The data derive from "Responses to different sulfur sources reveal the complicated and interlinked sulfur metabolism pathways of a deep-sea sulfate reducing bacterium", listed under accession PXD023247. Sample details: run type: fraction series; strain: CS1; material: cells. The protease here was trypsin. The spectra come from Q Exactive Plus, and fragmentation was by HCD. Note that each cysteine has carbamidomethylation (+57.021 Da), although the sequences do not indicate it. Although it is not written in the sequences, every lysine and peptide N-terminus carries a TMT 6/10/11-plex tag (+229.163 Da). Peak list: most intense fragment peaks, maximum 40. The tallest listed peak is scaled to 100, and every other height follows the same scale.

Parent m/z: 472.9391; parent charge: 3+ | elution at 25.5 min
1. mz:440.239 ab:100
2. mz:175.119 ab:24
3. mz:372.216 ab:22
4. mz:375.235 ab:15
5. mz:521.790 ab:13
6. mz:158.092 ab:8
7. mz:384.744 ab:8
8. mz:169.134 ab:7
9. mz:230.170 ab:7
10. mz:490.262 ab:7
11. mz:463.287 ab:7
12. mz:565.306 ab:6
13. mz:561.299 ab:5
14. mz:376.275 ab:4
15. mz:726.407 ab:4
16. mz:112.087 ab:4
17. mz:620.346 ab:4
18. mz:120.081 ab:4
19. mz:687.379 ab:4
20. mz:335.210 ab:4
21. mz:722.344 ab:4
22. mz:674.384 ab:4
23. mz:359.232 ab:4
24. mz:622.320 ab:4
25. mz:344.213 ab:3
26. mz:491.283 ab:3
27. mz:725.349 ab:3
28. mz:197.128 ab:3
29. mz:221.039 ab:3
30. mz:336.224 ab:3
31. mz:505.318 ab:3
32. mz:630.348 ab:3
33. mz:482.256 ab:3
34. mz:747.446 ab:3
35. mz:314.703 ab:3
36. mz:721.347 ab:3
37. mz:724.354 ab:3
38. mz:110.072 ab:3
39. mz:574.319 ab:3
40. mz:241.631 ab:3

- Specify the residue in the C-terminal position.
  Arginine (R)

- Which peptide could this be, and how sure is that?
  RLEDLAN(+0.98)SLR (secure)

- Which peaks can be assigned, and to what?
  - y1, 175.119
- b4^2, 372.216
- y3, 375.235
- b7^2, 521.790
- y1-NH3, 158.092
- intact tag, 230.170
- y4, 490.262
- b8^2, 565.306
- y5, 561.299
- imm R-NH3, 112.087
- y6, 674.384
- b3^2, 314.703